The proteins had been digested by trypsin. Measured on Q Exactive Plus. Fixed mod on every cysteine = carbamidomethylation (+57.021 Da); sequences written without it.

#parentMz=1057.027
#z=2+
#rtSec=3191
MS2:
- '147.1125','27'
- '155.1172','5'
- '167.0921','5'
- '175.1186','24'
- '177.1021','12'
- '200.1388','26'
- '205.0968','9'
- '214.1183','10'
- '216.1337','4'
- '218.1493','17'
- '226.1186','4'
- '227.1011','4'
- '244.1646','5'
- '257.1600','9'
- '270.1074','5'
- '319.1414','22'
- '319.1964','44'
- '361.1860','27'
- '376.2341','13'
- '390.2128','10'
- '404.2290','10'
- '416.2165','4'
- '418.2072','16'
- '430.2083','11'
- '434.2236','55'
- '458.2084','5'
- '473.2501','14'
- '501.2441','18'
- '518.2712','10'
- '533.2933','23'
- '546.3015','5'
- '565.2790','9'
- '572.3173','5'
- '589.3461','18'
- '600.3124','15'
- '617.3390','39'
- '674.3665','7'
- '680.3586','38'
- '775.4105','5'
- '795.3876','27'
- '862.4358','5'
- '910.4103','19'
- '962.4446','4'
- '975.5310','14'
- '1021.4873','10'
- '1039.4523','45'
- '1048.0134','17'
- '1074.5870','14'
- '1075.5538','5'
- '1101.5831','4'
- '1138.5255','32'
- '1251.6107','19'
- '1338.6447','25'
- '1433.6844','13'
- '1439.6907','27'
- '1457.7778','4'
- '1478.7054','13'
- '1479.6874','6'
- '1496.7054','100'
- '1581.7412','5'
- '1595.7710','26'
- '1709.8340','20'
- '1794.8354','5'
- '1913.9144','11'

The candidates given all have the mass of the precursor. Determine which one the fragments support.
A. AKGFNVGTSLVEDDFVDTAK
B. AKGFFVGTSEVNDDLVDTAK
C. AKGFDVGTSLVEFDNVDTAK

Candidate A: AKGFNVGTSLVEDDFVDTAK.

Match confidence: very high
Fragment ions:
147.1125  y1
177.1021  GF-28 internal
200.1388  b2
205.0968  GF internal
214.1183  NV internal
218.1493  y2
257.1600  b3
319.1414  GFN internal
319.1964  y3
361.1860  FNV internal
376.2341  a4
404.2290  b4
416.2165  y4-18
418.2072  GFNV internal
434.2236  y4
501.2441  b5-17
518.2712  b5
533.2933  y5
589.3461  a6
600.3124  b6-17
617.3390  b6
674.3665  b7
680.3586  y6
775.4105  b8
795.3876  y7
862.4358  b9
910.4103  y8
975.5310  b10
1021.4873  y19^2+
1039.4523  y9
1048.0134  precursor-18^2+
1074.5870  b11
1138.5255  y10
1251.6107  y11
1338.6447  y12
1433.6844  b14
1439.6907  y13
1478.7054  y14-18
1479.6874  y14-17
1496.7054  y14
1595.7710  y15
1709.8340  y16
1794.8354  b17
1913.9144  y18